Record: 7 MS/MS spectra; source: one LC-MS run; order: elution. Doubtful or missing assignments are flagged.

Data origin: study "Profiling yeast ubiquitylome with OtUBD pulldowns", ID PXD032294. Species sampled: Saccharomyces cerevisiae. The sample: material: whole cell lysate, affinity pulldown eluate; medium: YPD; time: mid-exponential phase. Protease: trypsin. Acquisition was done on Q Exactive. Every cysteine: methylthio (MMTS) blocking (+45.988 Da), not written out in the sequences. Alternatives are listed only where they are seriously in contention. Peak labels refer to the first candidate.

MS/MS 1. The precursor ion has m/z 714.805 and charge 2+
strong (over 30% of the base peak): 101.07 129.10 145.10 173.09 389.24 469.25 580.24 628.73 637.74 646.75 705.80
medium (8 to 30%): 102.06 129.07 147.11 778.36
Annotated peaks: nothing assigned
Assignment: none found

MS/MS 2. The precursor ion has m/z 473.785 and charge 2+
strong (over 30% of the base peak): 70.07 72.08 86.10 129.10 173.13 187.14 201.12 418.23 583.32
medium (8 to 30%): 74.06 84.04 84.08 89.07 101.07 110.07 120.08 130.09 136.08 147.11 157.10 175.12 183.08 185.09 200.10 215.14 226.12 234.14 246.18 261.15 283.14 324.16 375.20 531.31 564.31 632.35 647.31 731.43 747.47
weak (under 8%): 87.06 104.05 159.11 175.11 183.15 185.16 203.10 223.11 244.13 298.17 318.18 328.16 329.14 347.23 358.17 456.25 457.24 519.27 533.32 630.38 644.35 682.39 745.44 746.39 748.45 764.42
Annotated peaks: 147.11 y1+, 234.14 y2+, 418.23 y4+, 531.31 y5+, 630.38 y6+, 731.43 y7+, 215.14 b2+, 129.10 y1-H2O+, 130.09 y1-NH3+, 298.17 b3-H2O+, 74.06 a1+, 187.14 a2+, 157.10 internal PS-CO, 173.13 internal TV-CO, 185.09 internal PS, 201.12 internal TV, 70.07 imm(P), 72.08 imm(V), 84.08 imm(K-NH3), 86.10 imm(L/I)
Assignment: TLTVLPSSK as its M+1 isotope, probability 0.90

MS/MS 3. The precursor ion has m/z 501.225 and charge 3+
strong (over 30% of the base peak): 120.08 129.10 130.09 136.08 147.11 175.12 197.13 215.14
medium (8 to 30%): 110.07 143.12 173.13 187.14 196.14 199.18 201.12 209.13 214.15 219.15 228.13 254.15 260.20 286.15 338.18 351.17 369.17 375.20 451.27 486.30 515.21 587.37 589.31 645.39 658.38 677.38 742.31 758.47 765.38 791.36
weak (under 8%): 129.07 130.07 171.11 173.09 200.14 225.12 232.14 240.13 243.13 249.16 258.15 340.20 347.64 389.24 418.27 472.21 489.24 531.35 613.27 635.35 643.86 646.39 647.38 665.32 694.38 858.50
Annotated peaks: nothing assigned
Assignment: none found

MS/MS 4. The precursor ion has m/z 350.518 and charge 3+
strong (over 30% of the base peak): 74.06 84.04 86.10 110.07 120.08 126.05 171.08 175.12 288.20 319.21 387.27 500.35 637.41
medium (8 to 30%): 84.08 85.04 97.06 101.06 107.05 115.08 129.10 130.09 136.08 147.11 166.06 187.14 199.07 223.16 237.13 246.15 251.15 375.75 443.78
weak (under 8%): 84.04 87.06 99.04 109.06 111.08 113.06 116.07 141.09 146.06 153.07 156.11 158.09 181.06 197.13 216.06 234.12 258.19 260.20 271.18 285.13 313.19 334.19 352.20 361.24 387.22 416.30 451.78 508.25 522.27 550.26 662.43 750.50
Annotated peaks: 147.11 y1+, 74.06 y1++, 260.20 y2+, 187.14 y3++, 313.19 y5++, 129.10 y1-H2O+, 130.09 y1-NH3+, 87.06 a1+, 84.08 imm(K-NH3), 86.10 imm(L/I), 110.07 imm(H), 120.08 imm(F), 136.08 imm(Y)
Assignment: NYFHDLLK, probability 0.30

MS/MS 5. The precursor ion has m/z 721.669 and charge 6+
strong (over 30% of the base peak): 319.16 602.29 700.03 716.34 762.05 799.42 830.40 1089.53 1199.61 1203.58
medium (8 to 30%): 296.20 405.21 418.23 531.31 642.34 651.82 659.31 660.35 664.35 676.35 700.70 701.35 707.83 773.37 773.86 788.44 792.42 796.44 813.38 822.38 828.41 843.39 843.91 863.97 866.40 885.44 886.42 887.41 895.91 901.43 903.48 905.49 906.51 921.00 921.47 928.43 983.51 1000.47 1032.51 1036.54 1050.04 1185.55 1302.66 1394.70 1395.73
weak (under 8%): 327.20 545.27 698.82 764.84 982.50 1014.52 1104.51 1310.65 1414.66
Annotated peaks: nothing assigned
Assignment: unassigned

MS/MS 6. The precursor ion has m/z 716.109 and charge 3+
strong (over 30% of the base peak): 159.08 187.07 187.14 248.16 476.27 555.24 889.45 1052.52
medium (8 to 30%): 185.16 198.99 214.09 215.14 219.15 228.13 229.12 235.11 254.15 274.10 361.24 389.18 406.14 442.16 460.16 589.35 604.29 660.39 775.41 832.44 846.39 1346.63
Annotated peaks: nothing assigned
Assignment: not identified

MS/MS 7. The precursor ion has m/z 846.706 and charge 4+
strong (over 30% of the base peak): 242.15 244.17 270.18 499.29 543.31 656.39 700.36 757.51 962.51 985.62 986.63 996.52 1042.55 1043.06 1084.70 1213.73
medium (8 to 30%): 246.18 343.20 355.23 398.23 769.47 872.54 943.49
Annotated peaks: nothing assigned
Assignment: none found